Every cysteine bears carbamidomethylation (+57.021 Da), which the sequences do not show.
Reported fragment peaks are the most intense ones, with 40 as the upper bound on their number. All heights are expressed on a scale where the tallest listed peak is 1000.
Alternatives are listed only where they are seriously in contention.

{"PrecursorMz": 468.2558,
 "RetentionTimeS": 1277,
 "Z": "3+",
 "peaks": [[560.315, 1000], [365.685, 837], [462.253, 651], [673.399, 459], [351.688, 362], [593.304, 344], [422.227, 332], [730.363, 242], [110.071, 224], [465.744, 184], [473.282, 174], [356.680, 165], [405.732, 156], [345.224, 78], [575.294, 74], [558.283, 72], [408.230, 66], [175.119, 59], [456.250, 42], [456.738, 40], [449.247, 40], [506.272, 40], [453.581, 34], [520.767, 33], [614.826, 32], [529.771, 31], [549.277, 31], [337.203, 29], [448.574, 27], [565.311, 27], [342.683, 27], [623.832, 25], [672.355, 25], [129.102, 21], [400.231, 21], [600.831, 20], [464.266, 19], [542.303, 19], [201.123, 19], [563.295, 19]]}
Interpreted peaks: 175.12 [y1], 345.22 [y3], 473.28 [y4], 560.32 [y5], 673.40 [y6], 337.20 [y6++], 405.73 [y7++], 449.25 [y8++], 623.83 [y11++], 506.27 [b4], 593.30 [b5], 730.36 [b6], 365.69 [b6++], 422.23 [b7++], 465.74 [b8++], 529.77 [b9++], 558.28 [b10++], 614.83 [b11++], 542.30 [y5-H2O], 575.29 [b5-H2O], 356.68 [b6-H2O++], 456.74 [b8-H2O++], 520.77 [b9-H2O++], 549.28 [b10-H2O++], 565.31 [a5], 462.25 [prec-H2O+++], 201.12 [internal-LS], 110.07 [imm(H)]
Possible peptides:
* RTFTSHLSQGLR - very high, 99%
Chemical formula: C60H99N21O18; Calculated monoisotopic mass: 1401.7477 Da; Error: -1.5 ppm; Bond coverage: 9 of 11; Stretches of unproven order: T2-T4

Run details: Sample details: run type: standard. Fragmentation type: HCD. Source: synthetic peptides.